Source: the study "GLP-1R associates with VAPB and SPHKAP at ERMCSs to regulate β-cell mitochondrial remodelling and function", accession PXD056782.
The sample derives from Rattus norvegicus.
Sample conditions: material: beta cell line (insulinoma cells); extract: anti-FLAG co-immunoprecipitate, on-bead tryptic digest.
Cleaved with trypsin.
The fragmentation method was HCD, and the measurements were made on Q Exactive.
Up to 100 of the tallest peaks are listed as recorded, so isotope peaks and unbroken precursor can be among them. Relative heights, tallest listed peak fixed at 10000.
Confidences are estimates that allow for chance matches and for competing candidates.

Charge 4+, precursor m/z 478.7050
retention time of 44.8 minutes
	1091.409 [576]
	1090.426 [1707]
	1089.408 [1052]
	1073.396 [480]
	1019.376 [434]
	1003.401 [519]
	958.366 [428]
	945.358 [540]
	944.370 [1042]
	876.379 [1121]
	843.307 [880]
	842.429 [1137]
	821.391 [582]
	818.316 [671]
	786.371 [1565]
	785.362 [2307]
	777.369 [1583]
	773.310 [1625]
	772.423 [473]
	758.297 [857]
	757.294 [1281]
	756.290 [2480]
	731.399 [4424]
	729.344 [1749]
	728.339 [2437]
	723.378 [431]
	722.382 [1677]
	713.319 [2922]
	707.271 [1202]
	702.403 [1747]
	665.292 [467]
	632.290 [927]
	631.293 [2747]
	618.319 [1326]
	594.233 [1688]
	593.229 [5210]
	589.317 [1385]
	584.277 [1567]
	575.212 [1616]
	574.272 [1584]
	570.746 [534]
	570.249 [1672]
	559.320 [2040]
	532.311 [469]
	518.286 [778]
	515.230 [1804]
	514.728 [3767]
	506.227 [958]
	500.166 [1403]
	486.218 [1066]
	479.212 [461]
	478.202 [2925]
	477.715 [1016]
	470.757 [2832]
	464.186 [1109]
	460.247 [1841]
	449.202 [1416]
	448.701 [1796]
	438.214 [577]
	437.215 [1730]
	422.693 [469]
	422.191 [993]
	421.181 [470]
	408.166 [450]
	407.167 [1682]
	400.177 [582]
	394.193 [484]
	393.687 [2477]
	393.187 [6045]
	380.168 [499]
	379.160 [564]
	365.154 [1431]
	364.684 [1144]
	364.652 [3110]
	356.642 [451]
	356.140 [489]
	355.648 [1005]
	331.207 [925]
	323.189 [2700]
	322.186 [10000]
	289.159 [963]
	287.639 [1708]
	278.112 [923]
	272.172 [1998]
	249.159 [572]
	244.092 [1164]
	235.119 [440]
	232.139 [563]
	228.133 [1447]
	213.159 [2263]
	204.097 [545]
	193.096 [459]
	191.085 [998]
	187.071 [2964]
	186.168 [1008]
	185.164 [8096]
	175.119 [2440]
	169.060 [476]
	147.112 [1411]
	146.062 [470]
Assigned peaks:
175.12,y1 +R
322.19,y2 +F
437.22,y3 +D
574.27,y4 +H
287.64,y4²⁺
631.29,y5 +G
728.34,y6 +P
785.36,y7 +G
393.19,y7²⁺
486.22,y9²⁺ +GE
514.73,y10²⁺ +G
407.17,b4
593.23,b6 +AD
756.29,b7 +Y
448.70,y8-H2O²⁺
570.25,y11-NH3²⁺
575.21,b6-H2O
244.09,internal-GGE
421.18,internal-PHAD
323.19,y2 13C
393.69,y7²⁺ 13C
394.19,y7²⁺ 13C2
408.17,b4 13C
438.21,y3 13C
449.20,y8-H2O²⁺ 13C
515.23,y10²⁺ 13C
570.75,y11-NH3²⁺ 13C
594.23,b6 13C
729.34,y6 13C
757.29,b7 13C
758.30,b7 13C2
786.37,y7 13C
Candidate: DGPHADYQGGEGPGHDFR
Reliability: almost certain
Modifications: none
Molecular formula: C81H110N26O29
Monoisotopic mass: 1910.7932 Da
Precursor error: -1.2 ppm
Intensity explained: 45%
Order not shown by the fragments: D1-H4, A5-D6, G10-E11